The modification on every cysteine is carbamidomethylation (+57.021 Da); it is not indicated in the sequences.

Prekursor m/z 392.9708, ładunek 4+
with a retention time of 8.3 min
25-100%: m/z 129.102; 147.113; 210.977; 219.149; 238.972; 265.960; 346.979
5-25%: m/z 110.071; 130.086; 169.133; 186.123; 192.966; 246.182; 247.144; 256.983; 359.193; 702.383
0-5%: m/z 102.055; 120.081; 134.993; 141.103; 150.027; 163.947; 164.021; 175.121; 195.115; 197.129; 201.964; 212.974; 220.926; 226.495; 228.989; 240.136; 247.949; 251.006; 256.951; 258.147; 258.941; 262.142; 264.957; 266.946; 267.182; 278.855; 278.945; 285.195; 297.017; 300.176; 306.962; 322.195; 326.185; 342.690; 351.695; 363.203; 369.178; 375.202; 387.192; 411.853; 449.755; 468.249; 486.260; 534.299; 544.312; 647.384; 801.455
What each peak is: y(1) = 147.113 | y(2) = 262.142 | y(3) = 359.193 | y(5) = 544.312 | y(7) = 702.383 | y(7)(2+) = 351.695 | y(8) = 801.455 | y(9)(2+) = 449.755 | y(9)(3+) = 300.176 | b(2) = 186.123 | b(3) = 285.195 | y(1)-H2O = 129.102 | y(1)-NH3 = 130.086 | y(7)-H2O(2+) = 342.690 | b(3)-H2O = 267.182 | imm. E = 102.055
Sequences that fit: {"GKVEKEPVGTGKPDK": "high"}
Mods: none
Calculated mass: 1567.8570 Da
Error: -1.8 ppm
Matched intensity: 28%
Source protein: Ribosome biogenesis protein TSR1 (TSR1, Q07381)
Location: 33-47
Species: Saccharomyces cerevisiae
Precursor neutral mass: 1567.854 Da

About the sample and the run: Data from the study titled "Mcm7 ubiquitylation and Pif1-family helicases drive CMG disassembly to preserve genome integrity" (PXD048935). Source organism: Saccharomyces cerevisiae. Conditions of this sample: strain: W303 background; material: cell extract immunoprecipitate; time: mid S-phase; extract: IgG immunoprecipitation, gel lane cut into 40 slices. Proteolytic enzyme: trypsin. Tandem mass spectra were obtained on Orbitrap Exploris 480.